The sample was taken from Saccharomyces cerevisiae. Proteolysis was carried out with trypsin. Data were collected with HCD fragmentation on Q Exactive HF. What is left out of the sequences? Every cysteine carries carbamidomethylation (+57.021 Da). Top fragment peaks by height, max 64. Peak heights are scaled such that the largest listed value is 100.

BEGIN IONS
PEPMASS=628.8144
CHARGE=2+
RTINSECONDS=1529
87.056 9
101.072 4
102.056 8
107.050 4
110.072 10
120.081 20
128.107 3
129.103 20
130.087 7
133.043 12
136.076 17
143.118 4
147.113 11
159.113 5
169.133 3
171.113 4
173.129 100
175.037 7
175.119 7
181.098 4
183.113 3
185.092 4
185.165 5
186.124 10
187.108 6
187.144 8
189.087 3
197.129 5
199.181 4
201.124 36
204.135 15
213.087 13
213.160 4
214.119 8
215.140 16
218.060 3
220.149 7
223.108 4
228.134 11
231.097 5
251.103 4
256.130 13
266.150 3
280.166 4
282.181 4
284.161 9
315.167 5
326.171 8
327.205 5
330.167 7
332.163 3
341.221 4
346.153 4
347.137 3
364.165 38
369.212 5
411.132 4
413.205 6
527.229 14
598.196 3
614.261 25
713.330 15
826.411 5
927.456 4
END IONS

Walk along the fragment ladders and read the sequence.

Neutral mass 1255.614 Da (precursor m/z 628.8144, 2+).

From a start of water plus a proton (19.018), the y ions read from the C-terminal end:
y1 147.113: +128.095 = K
y2 204.135: +57.022 = G
y3 364.165: +160.030 = C(+57.02)
y4 527.229: +163.064 = Y
y5 614.261: +87.032 = S
y6 713.330: +99.069 = V
y7 826.411: +113.081 = L/I
y8 927.456: +101.045 = T
Last y ion to whole peptide (MH+): 329.17 = an unresolved gap

b series from the N-terminal end, starting value H+ (1.007):
b2 201.124: +200.117 = a gap consistent with L/I + S, or T + V
b3 330.167: +129.043 = E

Reading, N- to C-terminus: [200.117 Da]ETLVSYCGK (unresolved stretches are given as masses). Each L may be isoleucine.

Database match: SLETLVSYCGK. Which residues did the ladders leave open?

200.117: SL, 200.116 by calculation
The whole peptide comes to 1255.612 Da, against 1255.614 measured.

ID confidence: confident
Fragment assignments: E immonium 102.06 | y1-H2O 129.10 | y1-NH3 130.09 | C(cam) immonium 133.04 | Y immonium 136.08 | y1 147.11 | a2 173.13 | b2-H2O 183.11 | int(LV-CO) 185.17 | y2-H2O 186.12 | y2-NH3 187.11 | int(TL-CO) 187.14 | int(TL-H2O) 197.13 | b2 201.12 | y2 204.14 | int(ET-H2O) 213.09 | int(LV) 213.16 | int(TL) 215.14 | int(CG) 218.06 | int(SY-CO) 223.11 | int(ET) 231.10 | int(SY) 251.10 | b3 330.17 | y3-H2O 346.15 | y3-NH3 347.14 | y3 364.17 | int(SYC) 411.13 | b4-H2O 413.21 | y4 527.23 | y5 614.26 | y6 713.33 | y7 826.41 | y8 927.46